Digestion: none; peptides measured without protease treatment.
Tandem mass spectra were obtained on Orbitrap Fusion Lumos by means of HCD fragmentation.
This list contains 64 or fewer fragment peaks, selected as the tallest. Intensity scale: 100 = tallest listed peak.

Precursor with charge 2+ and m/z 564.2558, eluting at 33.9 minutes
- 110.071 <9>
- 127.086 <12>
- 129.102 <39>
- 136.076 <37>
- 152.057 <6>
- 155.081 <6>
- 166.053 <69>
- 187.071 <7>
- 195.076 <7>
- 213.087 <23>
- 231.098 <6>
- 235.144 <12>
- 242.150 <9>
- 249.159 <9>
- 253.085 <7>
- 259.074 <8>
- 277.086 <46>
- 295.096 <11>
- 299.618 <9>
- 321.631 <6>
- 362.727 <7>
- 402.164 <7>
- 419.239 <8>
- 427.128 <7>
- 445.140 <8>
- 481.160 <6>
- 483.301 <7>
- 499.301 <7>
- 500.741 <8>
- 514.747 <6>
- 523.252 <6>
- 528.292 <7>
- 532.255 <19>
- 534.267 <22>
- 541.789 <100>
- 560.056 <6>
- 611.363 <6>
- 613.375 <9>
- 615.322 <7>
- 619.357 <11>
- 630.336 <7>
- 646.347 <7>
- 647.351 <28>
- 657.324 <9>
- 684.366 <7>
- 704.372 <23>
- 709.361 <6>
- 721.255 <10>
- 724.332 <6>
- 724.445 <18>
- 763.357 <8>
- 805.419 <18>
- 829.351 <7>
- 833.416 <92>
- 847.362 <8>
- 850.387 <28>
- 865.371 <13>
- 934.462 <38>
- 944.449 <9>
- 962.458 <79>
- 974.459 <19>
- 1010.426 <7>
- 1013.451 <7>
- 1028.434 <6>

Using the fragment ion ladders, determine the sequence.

For the precursor at m/z 564.2558 in charge state 2+, the neutral mass is 1126.497 Da.

y series read C-terminus first; origin at water plus a proton (19.018):
y1 166.053: +147.035 = M(+15.99)
y2 295.096: +129.043 = E
y ion 481.160: +186.064 = perhaps W, or A + D, or E + G (order unknown)
y ion 865.371: +384.211 = an unresolved gap
y ion 1028.434: +163.063 = Y
MH+ minus the last y ion: 99.07 = V

b series | from N-terminus | start H+ (1.007):
b ion 419.239: +418.232 = an unresolved gap
b ion 534.267: +115.028 = D
b ion 647.351: +113.084 = L/I
b ion 704.372: +57.021 = G
b ion 833.416: +129.044 = E
b ion 962.458: +129.042 = E
MH+ minus water minus the last b ion: 147.04 = M(+15.99)

Given the precursor mass, the b ion at 419.239 and the y ion at 865.371 break bonds that are 156.10 apart: R

Peptide: VYRDIGEEM[Oxidation] | calculated mass: 1126.496 Da. Note that the steps do not separate L from I.

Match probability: 0.99
Peak annotations: {"136.076": "Imm-Y", "166.053": "y1", "187.071": "int. GE", "231.098": "y2-CH4SO", "235.144": "a2", "277.086": "y2-H2O", "295.096": "y2", "419.239": "b3", "481.160": "y4", "532.255": "parent-CH4SO++", "534.267": "b4", "619.357": "a5", "647.351": "b5", "704.372": "b6", "805.419": "a7", "833.416": "b7", "847.362": "y7-H2O", "865.371": "y7", "934.462": "a8", "944.449": "b8-H2O", "962.458": "b8", "1010.426": "y8-H2O", "1028.434": "y8"}